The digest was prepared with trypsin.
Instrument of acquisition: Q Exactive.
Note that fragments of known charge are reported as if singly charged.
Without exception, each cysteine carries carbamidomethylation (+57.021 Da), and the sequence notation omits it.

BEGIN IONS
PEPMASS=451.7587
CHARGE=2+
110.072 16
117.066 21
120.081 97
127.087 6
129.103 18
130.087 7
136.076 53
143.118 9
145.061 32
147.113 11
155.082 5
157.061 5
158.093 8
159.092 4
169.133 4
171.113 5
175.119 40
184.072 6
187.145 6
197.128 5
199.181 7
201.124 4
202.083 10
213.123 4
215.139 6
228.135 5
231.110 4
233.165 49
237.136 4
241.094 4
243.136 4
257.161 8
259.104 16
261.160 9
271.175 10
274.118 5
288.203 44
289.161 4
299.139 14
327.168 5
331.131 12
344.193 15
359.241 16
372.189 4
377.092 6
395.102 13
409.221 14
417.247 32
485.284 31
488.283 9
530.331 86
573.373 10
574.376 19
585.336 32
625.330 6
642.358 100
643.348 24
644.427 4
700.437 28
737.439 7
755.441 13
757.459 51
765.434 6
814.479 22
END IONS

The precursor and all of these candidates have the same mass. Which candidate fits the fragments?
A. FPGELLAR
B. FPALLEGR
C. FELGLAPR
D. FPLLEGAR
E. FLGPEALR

Selected: E, FLGPEALR.

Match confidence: 0.99
Fragment annotation:
- 120.081: imm(F)
- 158.093: y1-NH3
- 175.119: y1
- 233.165: a2
- 261.160: b2
- 271.175: y2-NH3
- 288.203: y2
- 359.241: y3
- 488.283: y4
- 585.336: y5
- 625.330: y6-NH3
- 642.358: y6
- 755.441: y7